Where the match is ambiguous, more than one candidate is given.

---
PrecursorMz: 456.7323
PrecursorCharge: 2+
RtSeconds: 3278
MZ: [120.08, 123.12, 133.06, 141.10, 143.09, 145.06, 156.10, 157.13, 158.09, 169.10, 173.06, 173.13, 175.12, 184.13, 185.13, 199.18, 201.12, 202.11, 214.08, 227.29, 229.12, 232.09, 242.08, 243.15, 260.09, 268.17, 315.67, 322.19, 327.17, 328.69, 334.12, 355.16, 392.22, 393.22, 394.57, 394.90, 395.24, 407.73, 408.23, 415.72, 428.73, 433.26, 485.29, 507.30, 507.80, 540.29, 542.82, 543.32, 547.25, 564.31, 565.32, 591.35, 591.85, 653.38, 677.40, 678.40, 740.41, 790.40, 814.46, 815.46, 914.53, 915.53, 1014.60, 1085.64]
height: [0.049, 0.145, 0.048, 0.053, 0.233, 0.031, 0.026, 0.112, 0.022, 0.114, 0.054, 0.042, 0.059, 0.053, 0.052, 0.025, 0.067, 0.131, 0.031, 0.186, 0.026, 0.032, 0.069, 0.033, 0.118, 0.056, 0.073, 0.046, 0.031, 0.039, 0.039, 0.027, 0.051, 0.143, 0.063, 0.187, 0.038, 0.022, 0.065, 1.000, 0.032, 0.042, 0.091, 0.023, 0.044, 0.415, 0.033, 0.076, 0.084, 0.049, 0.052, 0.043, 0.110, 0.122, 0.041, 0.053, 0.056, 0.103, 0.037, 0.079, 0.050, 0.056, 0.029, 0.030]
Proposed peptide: GSDLFFAR (almost certain)
Precursor mass error: -0.1 ppm | Intensity explained: 20% | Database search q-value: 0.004 | Protein match: DNA polymerase epsilon catalytic subunit A (POLE, Q07864) | Residues: 1668-1675 | Peptide ends: one end was not made by the enzyme | Order taken from the database: G1-S2, F6-A7
Marked peaks: immonium F 120.08; b2 145.06; y1-NH3 158.09; y1 175.12; a3 232.09; b3-H2O 242.08; b3 260.09; b4-H2O 355.16; y3 393.22; y4 540.29; y5 653.38

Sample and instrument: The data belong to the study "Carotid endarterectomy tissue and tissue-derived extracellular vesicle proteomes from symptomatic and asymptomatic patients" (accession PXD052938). In terms of species, the sample is from Homo sapiens. Digestion was done with trypsin. For these measurements the instrument was Orbitrap Exploris 480 and fragmentation was done by HCD.